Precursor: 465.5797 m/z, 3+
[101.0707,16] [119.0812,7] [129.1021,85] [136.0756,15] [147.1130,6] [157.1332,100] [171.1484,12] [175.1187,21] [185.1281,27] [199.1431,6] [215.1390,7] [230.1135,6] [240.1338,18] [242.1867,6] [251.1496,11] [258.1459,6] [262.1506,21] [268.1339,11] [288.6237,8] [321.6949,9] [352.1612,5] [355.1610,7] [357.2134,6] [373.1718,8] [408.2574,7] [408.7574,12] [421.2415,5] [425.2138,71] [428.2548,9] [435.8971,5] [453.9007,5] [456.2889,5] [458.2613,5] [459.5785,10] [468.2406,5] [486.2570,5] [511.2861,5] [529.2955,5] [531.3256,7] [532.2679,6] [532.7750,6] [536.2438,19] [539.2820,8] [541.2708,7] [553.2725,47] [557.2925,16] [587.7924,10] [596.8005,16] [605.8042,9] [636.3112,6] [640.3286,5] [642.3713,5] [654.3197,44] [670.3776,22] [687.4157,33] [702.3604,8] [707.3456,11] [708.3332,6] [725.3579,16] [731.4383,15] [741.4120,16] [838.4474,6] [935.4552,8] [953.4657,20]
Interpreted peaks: y1 (175.1187), y2 (262.1506), y3 (425.2138), y4 (553.2725), y5 (654.3197), y6 (725.3579), y7 (838.4474), y8 (953.4657), y10^2 (605.8042), b2 (185.1281), b5 (557.2925), b6 (670.3776), b7 (741.4120), y4-17 (536.2438), y4-18^2 (268.1339), y5-18 (636.3112), y6-18 (707.3456), y6-17 (708.3332), y8-18 (935.4552), y9-17^2 (532.7750), y10-18^2 (596.8005), b5-18 (539.2820), a2 (157.1332), a5 (529.2955), precursor-18^3 (459.5785), internal TQ (230.1135), internal EK-18 (240.1338), internal EK (258.1459), internal EKD-18 (355.1610), internal KDL (357.2134), internal EKD (373.1718), internal IEKD (486.2570), imm. Q (101.0707), imm. Y (136.0756)
Candidates, best first: {"AIEKDLATQYSR": 0.50, "AIEKDIATQYSR": 0.50}
Leucine and isoleucine cannot be told apart here.
Precursor neutral mass: 1393.717 Da

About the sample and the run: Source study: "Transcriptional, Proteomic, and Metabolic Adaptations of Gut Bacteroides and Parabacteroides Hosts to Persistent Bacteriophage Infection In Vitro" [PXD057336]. Digestion was done with trypsin. Acquisition details: instrument Orbitrap Exploris 480, fragmentation HCD.